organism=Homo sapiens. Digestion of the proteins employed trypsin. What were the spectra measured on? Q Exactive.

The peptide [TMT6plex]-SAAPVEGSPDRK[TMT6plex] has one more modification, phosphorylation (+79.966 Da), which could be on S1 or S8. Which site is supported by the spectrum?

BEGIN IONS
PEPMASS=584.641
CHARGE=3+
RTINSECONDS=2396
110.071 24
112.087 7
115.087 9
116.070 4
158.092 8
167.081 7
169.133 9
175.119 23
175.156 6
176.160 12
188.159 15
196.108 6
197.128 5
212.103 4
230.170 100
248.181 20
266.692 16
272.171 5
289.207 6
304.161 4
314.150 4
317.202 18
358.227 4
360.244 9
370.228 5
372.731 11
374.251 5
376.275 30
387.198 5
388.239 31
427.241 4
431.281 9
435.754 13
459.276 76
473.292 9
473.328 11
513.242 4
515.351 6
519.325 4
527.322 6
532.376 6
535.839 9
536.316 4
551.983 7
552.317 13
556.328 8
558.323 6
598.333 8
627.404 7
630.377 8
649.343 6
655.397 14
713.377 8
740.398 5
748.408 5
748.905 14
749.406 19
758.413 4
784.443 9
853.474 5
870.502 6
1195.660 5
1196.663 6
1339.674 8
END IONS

The location is S8: [TMT6plex]-SAAPVEGS[Phospho]PDRK[TMT6plex]. Compatible with b1 at 317.202, b2 at 388.239 and b3 at 459.276: S8. Not compatible: S1.

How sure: very strong
Peak labels:
  112.087 imm R-NH3
  169.133 PV-CO internal
  197.128 PV internal
  230.170 intact tag
  266.692 y2^2
  289.207 a1
  317.202 b1
  360.244 a2
  370.228 b2-H2O
  372.731 y4^2
  376.275 y1
  388.239 b2
  431.281 a3
  435.754 y6-H3PO4^2
  459.276 b3
  515.351 y2-NH3
  532.376 y2
  551.983 parent-H3PO4^3
  552.317 parent-H3PO4^3 M+1
  556.328 b4
  598.333 y9-H3PO4^2
  627.404 a5
  630.377 y3-NH3
  655.397 b5
  784.443 b6
  870.502 y6-H3PO4
  1195.660 y9-H3PO4
  1196.663 y9-H3PO4 M+1